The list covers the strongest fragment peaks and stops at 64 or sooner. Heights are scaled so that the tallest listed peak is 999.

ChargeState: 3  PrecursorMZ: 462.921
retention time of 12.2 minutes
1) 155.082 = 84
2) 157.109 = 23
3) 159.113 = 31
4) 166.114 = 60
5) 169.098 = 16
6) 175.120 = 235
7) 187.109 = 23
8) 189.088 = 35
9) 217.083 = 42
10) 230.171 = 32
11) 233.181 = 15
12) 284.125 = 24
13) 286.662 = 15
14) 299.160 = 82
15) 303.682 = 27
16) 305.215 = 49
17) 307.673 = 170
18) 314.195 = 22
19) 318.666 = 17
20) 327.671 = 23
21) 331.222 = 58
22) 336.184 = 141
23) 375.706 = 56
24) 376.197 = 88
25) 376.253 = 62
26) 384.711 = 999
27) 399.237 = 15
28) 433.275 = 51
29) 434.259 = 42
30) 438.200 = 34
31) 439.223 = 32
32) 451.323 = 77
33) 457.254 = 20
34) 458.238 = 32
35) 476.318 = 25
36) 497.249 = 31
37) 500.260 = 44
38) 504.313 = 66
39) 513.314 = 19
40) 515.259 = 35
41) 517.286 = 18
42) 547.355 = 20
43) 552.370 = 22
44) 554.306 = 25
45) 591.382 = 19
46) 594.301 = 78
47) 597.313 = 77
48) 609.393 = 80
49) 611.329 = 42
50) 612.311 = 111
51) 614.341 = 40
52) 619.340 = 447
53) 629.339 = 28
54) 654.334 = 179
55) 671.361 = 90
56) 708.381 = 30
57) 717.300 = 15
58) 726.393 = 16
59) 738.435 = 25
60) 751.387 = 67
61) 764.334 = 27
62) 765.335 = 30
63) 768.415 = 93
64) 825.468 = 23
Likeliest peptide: [TMTpro]-AGADPGPGERR - confident, 99%
Mods: a TMTpro tag on the N-terminus
Elemental formula: C51[13C]7H96N18[15N]2O19
Intensity explained: 77%
Cleavages seen: 9 of 10
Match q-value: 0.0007
Species: Mus musculus
Residues whose order the peaks leave open: G8-E9
Peak annotations:
1) 155.082 = 84 int PG
2) 157.109 = 23 y1-H2O
3) 159.113 = 31 unassigned
4) 166.114 = 60 y2(2+)
5) 169.098 = 16 unassigned
6) 175.120 = 235 y1
7) 187.109 = 23 unassigned
8) 189.088 = 35 unassigned
9) 217.083 = 42 unassigned
10) 230.171 = 32 unassigned
11) 233.181 = 15 unassigned
12) 284.125 = 24 int ADP
13) 286.662 = 15 unassigned
14) 299.160 = 82 y5-NH3(2+)
15) 303.682 = 27 unassigned
16) 305.215 = 49 tag ion
17) 307.673 = 170 y5(2+)
18) 314.195 = 22 y2-NH3
19) 318.666 = 17 unassigned
20) 327.671 = 23 y6-NH3(2+)
21) 331.222 = 58 y2
22) 336.184 = 141 y6(2+)
23) 375.706 = 56 y7-H2O(2+)
24) 376.197 = 88 y7-NH3(2+)
25) 376.253 = 62 b1
26) 384.711 = 999 y7(2+)
27) 399.237 = 15 unassigned
28) 433.275 = 51 b2
29) 434.259 = 42 unassigned
30) 438.200 = 34 int PGPGE
31) 439.223 = 32 unassigned
32) 451.323 = 77 unassigned
33) 457.254 = 20 unassigned
34) 458.238 = 32 unassigned
35) 476.318 = 25 a3
36) 497.249 = 31 y10-H2O(2+)
37) 500.260 = 44 y4-NH3
38) 504.313 = 66 b3
39) 513.314 = 19 unassigned
40) 515.259 = 35 unassigned
41) 517.286 = 18 y4
42) 547.355 = 20 unassigned
43) 552.370 = 22 unassigned
44) 554.306 = 25 unassigned
45) 591.382 = 19 unassigned
46) 594.301 = 78 int PGPGER
47) 597.313 = 77 y5-NH3
48) 609.393 = 80 unassigned
49) 611.329 = 42 unassigned
50) 612.311 = 111 unassigned
51) 614.341 = 40 y5
52) 619.340 = 447 b4
53) 629.339 = 28 unassigned
54) 654.334 = 179 y6-NH3
55) 671.361 = 90 y6
56) 708.381 = 30 unassigned
57) 717.300 = 15 unassigned
58) 726.393 = 16 unassigned
59) 738.435 = 25 unassigned
60) 751.387 = 67 y7-NH3
61) 764.334 = 27 unassigned
62) 765.335 = 30 unassigned
63) 768.415 = 93 y7
64) 825.468 = 23 unassigned

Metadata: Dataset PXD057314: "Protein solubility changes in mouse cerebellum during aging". Source organism: Mus musculus. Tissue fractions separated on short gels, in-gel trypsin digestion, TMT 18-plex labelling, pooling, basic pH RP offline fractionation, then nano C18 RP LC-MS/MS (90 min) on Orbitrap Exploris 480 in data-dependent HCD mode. Sample details: run type: fraction series; material: cerebellum; fraction: 30. Enzymatic digestion was performed using trypsin. Precursors were fragmented using HCD; instrument: Orbitrap Exploris 480.